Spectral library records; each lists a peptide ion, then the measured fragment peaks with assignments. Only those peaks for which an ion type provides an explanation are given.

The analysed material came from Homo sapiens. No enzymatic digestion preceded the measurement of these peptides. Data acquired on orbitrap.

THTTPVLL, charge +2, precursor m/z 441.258
72.081 [154] imm V
86.097 [1000] imm L/I
110.071 [25] imm H
132.102 [274] y1
169.134 [21] internal PV-CO
197.129 [60] internal PV
213.160 [26] internal VL
239.114 [105] b2
245.186 [149] y2
310.213 [23] internal PVL
340.161 [38] b3
423.198 [61] b4-H2O
520.253 [23] b5-H2O
609.334 [19] a6
619.319 [66] b6-H2O
637.330 [184] b6
750.414 [20] b7
ID confidence: 0.90

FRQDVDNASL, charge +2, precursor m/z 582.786
84.045 [31] imm Q-NH3
86.097 [266] imm L/I
87.056 [57] imm N
101.071 [32] imm Q
120.081 [84] imm F
132.102 [261] y1
158.092 [23] internal NA-CO
159.076 [57] internal AS
186.087 [38] internal NA
201.124 [57] y2-H2O
219.134 [489] y2
230.078 [69] internal DN
244.093 [26] internal QD
272.160 [29] y3-H2O
287.150 [25] b2-NH3
301.114 [28] internal DNA
304.177 [30] b2
381.183 [49] b6²⁺
429.692 [46] b7-NH3²⁺
465.212 [29] b8-NH3²⁺
508.236 [23] b9-H2O²⁺
517.241 [28] b9²⁺
547.262 [194] b4
646.331 [205] b5
761.357 [430] b6
858.372 [43] b7-NH3
875.401 [824] b7
918.443 [505] a8
928.431 [24] b8-H2O
946.437 [1000] b8
1015.463 [91] b9-H2O
1033.471 [121] b9
ID confidence: 0.99